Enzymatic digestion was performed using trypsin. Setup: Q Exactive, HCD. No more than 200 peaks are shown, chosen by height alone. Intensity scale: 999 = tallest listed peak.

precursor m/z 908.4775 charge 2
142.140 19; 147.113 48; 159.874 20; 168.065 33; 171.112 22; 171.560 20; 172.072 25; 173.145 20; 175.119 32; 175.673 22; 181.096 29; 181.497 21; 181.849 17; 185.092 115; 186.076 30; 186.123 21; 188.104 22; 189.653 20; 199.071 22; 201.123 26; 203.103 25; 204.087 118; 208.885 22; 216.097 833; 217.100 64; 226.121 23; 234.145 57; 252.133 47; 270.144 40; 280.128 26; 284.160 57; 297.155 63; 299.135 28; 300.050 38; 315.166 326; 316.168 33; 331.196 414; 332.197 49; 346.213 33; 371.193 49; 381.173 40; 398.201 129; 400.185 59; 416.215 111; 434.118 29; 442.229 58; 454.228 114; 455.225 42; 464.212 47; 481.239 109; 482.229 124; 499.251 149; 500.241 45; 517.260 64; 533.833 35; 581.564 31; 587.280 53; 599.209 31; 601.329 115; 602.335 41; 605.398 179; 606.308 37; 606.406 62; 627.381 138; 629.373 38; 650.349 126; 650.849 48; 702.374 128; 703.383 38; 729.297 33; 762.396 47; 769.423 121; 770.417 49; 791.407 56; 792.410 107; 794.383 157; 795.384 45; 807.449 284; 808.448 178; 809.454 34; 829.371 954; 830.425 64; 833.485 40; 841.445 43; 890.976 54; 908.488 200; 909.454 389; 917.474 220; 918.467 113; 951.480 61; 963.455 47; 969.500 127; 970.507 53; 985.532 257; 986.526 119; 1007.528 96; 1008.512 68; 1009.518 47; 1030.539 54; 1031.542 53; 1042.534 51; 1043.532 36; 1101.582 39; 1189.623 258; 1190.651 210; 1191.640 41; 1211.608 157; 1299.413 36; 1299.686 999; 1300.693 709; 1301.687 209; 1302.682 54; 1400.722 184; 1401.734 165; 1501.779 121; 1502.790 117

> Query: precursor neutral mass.
1814.940 Da, obtained as 2 × (m/z − 1.00728).

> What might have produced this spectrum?
TNVTTPTALSQTAAQPSK
Confidence: near certain

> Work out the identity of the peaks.
y1 147.11, internal PS 185.09, a2 188.10, b2-17 199.07, internal VT 201.12, internal TT 203.10, b2 216.10, b2 isotope 217.10, y2 234.15, internal PTA-18 252.13, internal PTA 270.14, b3-18 297.16, b3 315.17, b3 isotope 316.17, y3 331.20, y3 isotope 332.20, internal TPTA 371.19, b4-18 398.20, b4 416.22, y4-17 442.23, b5-18 499.25, b5-17 500.24, b5 517.26, y6 601.33, y6 isotope 602.34, y13(2+) 650.35, y13(2+) isotope 650.85, y7 702.37, y7 isotope 703.38, y16-17(2+) 792.41, y8 830.43, y9 917.47, b10-17 969.50, b10-17 isotope 970.51, y10 1030.54, y10 isotope 1031.54, y11 1101.58, y13 1299.69, y13 isotope 1300.69, y13 2nd isotope 1301.69, y13 3rd isotope 1302.68, y14 1400.72, y14 isotope 1401.73, y15 1501.78, y15 isotope 1502.79

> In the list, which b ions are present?
b2, b3, b4 and b5.

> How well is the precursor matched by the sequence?
The computed m/z is 908.4760; the error is therefore +1.7 ppm.

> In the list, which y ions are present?
y1, y2, y3, y6, y7, y8, y9, y10, y11, y13, y14 and y15.

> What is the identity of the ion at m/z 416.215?
Ion: b4. m/z: 416.215. Corresponds to the first 4 residues (TNVT), charge 1+.